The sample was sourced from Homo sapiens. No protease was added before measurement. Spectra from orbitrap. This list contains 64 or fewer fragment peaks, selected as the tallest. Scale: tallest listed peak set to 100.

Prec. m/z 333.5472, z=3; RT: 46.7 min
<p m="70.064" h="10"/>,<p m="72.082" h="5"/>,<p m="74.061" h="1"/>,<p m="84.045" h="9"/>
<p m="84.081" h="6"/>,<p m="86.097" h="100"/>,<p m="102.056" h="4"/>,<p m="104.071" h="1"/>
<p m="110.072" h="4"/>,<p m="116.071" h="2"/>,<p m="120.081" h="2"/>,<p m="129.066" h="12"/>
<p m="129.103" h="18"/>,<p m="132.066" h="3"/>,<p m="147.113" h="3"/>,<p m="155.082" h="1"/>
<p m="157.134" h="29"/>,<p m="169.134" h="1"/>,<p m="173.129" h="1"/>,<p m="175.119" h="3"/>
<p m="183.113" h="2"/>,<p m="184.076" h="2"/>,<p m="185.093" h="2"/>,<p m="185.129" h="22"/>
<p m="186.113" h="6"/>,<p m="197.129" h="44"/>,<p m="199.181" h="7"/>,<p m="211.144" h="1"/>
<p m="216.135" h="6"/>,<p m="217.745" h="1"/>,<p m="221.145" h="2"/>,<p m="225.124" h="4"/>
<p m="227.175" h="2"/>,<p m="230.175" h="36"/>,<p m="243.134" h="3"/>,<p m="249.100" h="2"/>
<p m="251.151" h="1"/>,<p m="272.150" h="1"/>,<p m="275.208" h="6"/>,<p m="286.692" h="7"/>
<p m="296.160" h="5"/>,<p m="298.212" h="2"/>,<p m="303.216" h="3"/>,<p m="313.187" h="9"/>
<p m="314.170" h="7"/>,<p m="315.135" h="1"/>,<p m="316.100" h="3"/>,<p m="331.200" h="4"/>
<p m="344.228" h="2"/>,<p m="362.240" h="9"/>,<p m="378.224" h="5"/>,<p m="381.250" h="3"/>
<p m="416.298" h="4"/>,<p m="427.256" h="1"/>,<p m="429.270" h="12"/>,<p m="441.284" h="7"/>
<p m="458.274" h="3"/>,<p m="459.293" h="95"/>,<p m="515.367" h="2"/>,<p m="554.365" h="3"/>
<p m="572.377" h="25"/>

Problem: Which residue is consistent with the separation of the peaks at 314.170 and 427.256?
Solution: Difference 113.086, in line with leucine or isoleucine (L/I) (residue mass 113.084).

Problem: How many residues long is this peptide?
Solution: 9 residues.

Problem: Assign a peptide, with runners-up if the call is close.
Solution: EIAIIPSKK
Confidence in the match: very strong, 99%
Runners-up: none

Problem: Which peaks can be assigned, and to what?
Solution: 147.113 is y1 | 74.061 is y1(2+) | 275.208 is y2 | 362.240 is y3 | 459.293 is y4 | 572.377 is y5 | 286.692 is y5(2+) | 243.134 is b2 | 314.170 is b3 | 427.256 is b4 | 129.103 is y1-18 | 344.228 is y3-18 | 441.284 is y4-18 | 221.145 is y4-18(2+) | 554.365 is y5-18 | 225.124 is b2-18 | 296.160 is b3-18 | 102.056 is a1 | 157.134 is IA-28 internal | 185.093 is PS internal | 185.129 is IA internal | 199.181 is II-28 internal | 211.144 is IP internal | 216.135 is SK internal | 227.175 is II internal | 298.212 is IAI internal | 313.187 is PSK internal | 70.064 is imm. P | 84.045 is imm. E-18 | 84.081 is imm. K-17 | 86.097 is imm. L/I

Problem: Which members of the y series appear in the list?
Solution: y1, y2, y3, y4 and y5.

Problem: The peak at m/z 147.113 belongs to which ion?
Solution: The peak at m/z 147.113 belongs to y1, i.e. the last residue (K), charge 1+.

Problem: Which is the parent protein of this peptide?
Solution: Small ribosomal subunit protein eS17 (RPS17, P08708), residues 37 to 45.